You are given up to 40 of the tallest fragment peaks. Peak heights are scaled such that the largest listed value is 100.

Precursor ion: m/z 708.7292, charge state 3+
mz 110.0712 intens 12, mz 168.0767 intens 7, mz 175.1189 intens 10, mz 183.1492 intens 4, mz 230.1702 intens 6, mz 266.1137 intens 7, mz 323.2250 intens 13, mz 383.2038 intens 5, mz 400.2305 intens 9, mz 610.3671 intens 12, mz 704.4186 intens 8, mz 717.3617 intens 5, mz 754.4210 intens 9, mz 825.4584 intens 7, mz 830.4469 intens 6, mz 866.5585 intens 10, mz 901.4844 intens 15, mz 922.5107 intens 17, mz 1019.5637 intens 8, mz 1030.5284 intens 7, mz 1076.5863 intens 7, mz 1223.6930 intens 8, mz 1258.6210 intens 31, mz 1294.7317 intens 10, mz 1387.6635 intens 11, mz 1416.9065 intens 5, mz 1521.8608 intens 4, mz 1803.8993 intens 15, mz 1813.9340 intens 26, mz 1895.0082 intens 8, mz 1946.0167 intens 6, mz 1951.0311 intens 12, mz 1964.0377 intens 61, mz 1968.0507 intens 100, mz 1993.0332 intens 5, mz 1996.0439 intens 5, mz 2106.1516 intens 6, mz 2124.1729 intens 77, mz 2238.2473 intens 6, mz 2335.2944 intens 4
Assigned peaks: 175.1189 = y_1, 704.4186 = b_7²⁺, 717.3617 = y_7, 830.4469 = y_8, 866.5585 = b_2, 901.4844 = y_9, 1030.5284 = y_10, 1223.6930 = b_5, 1258.6210 = y_12, 1294.7317 = b_6, 1387.6635 = y_13, 1521.8608 = b_8, 2124.1729 = precursor
Possible identities:
1. [TMTpro]-K[TMTpro]EPMEALNTAQGAR (very strong)
Elemental formula: C78[13C]14H156N22[15N]4O28S | Theoretical neutral mass: 2123.1654 Da | Precursor mass error: +0.2 ppm | Bonds covered: 8 of 13 | Protein: RGD1563224 protein (Tmem65, A1L1L9) | Protein positions: 54-67 | Order not shown by the fragments: P3-M4, T9-A13

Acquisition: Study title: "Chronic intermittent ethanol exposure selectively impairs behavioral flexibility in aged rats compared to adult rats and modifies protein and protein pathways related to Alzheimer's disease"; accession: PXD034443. Species: Rattus norvegicus. Recorded for this sample: material: hippocampus; time: young adult (8 weeks old at start); tmt mix: ethanol gavage and water gavage rats; fraction: 7. The enzyme used for digestion was trypsin. Source instrument: Q Exactive HF.